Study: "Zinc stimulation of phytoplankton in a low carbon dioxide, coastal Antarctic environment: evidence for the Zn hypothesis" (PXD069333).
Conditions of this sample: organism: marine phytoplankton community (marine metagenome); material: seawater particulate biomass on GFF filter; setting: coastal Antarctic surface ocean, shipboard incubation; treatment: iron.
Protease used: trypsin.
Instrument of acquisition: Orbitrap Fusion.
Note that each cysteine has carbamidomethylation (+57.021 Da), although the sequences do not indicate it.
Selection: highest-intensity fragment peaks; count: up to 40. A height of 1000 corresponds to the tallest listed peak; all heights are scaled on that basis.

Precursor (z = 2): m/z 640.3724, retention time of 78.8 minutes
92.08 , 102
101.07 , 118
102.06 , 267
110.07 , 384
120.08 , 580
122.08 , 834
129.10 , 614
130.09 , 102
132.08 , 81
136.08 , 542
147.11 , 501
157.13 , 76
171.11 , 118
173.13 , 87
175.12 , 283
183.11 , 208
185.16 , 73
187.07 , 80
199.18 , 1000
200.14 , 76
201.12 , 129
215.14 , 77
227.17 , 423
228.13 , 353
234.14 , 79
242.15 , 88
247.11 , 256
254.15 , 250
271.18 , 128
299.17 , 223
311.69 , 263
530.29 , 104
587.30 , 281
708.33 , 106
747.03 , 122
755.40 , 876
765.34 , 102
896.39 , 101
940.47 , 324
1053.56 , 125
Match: LILGGAPAGPAGTGK, 0.45 or LLLGGAPAGPAGTGK, 0.45
The sequence fits with Ile and with Leu.
Marked peaks under the best match: 129.10 [y1-H2O]; 130.09 [y1-NH3]; 147.11 [y1]; 199.18 [a2]; 227.17 [b2]; 228.13 [internal LGG]; 299.17 [internal LGGA]; 530.29 [y6]; 587.30 [y7]; 755.40 [y9]; 940.47 [y12]; 1053.56 [y13]